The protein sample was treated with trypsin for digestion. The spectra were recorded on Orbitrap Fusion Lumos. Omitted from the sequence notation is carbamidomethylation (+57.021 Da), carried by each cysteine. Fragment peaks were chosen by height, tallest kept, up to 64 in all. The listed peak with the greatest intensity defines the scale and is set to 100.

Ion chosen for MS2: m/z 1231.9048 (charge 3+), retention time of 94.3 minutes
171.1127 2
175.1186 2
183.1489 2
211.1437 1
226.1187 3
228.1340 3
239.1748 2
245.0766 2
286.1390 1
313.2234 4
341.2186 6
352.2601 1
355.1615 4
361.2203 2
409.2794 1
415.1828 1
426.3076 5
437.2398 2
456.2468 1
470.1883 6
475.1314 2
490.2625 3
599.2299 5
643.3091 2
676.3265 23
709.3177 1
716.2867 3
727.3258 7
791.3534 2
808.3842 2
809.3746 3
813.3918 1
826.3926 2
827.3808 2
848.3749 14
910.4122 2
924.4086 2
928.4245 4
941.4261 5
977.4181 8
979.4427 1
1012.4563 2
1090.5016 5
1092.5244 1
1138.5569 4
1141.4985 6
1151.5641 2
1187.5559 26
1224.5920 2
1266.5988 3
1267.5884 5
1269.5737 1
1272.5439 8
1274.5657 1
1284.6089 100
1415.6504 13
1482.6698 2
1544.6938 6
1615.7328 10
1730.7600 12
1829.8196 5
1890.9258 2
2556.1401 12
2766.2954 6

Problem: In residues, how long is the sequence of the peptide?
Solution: Its length is 34 residues.

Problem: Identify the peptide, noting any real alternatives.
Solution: LGLGIDEDDPLPQEDEKVDAEMPPLEGDGEEVSR, very strong

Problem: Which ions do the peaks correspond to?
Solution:
ion	m/z
y1 +R	175.1186
y3 +VS	361.2203
y4 +E	490.2625
y6 +GE	676.3265
y7 +D	791.3534
y8 +G	848.3749
y9 +E	977.4181
y10 +L	1090.5016
y11 +P	1187.5559
y12 +P	1284.6089
y13 +M	1415.6504
y14 +E	1544.6938
y15 +A	1615.7328
y16 +D	1730.7600
y17 +V	1829.8196
y23	2556.1401
y25 +PL	2766.2954
b2 +LG	171.1127
b4 +LG	341.2186
b8	813.3918
b9 +D	928.4245
b11 +PL	1138.5569
y12-H2O	1266.5988
y12-NH3	1267.5884
y23-H2O^2	1269.5737
b9-H2O	910.4122
a4	313.2234
int PL-CO	183.1489
int PL	211.1437
int PQ	226.1187
int GLG	228.1340
int DE	245.0766
int GID	286.1390
int PQE	355.1615
int GIDE	415.1828
int PPLE	437.2398
int PQED	470.1883
int DEDD	475.1314
int PQEDE	599.2299
int PQEDEK	727.3258